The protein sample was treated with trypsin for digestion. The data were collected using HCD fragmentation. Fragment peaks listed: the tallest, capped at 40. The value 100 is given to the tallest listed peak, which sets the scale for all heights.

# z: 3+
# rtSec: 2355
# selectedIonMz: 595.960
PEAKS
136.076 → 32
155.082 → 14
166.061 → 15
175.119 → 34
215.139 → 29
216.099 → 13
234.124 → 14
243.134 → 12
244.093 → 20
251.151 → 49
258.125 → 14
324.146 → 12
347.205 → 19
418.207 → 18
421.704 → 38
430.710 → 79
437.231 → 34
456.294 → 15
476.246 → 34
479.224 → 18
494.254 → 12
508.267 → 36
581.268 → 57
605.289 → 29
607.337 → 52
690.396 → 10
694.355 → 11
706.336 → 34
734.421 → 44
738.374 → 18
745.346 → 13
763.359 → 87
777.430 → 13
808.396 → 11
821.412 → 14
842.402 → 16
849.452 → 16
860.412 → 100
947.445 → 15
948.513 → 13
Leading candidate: IHWAVMTSPGTEEATR 99%
Formula: C77H120N22O25S
Monoisotopic mass: 1784.8516 Da
Cleavages seen: 13 of 15
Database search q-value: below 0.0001
Neutral mass: 1784.858 Da
Order taken from the database: I1-H2, A14-T15
Interpreted peaks: [(155.082, "PG internal"), (175.119, "y1+"), (251.151, "b2+"), (258.125, "WA internal"), (324.146, "HW internal"), (347.205, "y3+"), (421.704, "y8-H2O++"), (430.710, "y8++"), (437.231, "b3+"), (476.246, "y4+"), (494.254, "HWAV internal"), (508.267, "b4+"), (581.268, "y11-H2O++"), (605.289, "y5+"), (607.337, "b5+"), (706.336, "y6+"), (738.374, "b6+"), (745.346, "y7-H2O+"), (763.359, "y7+"), (821.412, "b7-H2O+"), (842.402, "y8-H2O+"), (860.412, "y8+"), (947.445, "y9+")]